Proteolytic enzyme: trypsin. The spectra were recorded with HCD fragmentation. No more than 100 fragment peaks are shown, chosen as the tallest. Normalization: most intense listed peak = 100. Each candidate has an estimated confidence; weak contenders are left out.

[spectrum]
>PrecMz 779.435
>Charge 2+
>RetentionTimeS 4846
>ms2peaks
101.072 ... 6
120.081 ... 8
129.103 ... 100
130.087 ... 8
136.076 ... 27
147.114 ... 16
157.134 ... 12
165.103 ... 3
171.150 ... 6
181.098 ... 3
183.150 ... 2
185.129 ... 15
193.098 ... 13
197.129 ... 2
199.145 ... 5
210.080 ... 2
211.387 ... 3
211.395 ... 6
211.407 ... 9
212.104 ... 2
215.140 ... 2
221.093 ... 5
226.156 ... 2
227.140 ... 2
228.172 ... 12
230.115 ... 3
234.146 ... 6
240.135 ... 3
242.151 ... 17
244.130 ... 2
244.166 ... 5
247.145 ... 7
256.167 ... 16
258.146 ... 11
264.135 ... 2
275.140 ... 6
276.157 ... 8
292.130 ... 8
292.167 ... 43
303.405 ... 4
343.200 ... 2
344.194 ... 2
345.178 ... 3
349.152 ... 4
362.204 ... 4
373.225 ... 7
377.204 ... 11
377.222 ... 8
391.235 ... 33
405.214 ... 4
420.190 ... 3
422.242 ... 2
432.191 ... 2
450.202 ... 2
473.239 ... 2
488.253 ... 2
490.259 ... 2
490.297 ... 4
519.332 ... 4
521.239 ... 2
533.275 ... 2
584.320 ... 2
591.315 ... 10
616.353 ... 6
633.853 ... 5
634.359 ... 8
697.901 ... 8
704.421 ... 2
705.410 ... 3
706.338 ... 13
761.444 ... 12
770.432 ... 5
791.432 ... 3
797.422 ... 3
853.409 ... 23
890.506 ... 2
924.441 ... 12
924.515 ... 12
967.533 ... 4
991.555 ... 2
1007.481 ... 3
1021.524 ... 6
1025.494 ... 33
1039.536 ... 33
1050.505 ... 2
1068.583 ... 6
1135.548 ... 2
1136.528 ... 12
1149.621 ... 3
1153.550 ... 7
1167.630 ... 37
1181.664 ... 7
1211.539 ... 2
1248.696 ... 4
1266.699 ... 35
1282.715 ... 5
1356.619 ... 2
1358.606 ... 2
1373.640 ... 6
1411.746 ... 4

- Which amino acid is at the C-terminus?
  Lysine, symbol K.

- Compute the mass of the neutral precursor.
  In daltons, 1556.855, from (m/z − 1.00728) × 2.

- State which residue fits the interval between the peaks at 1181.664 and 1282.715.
  A difference of 101.051 is observed; it matches threonine (T), residue mass 101.048.

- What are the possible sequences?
  YKVKDYGLTLTEK, 99%

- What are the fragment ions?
  129.103: y1-H2O, 130.087: y1-NH3, 136.076: immonium Y, 147.114: y1, 193.098: YG-CO internal, 197.129: LT-H2O internal, 215.140: LT internal, 221.093: YG internal, 228.172: KV internal, 244.130: KD internal, 258.146: y2-H2O, 275.140: b2-NH3, 276.157: y2, 292.167: b2, 343.200: VKD internal, 373.225: b3-H2O, 377.204: y3, 391.235: b3, 519.332: b4, 584.320: y10^2, 616.353: b5-H2O, 633.853: y11^2, 634.359: b5, 697.901: y12^2, 704.421: y6, 761.444: y7, 770.432: parent-H2O^2, 797.422: b6, 924.515: y8, 967.533: b8, 1021.524: y9-H2O, 1039.536: y9, 1068.583: b9, 1149.621: y10-H2O, 1167.630: y10, 1181.664: b10, 1248.696: y11-H2O, 1266.699: y11, 1282.715: b11, 1411.746: b12

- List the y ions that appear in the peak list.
  y1, y2, y3, y6, y7, y8, y9, y10, y11 and y12.

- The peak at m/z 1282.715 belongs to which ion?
  You are looking at b11 at m/z 1282.715, which corresponds to the first 11 residues (YKVKDYGLTLT), charge 1+.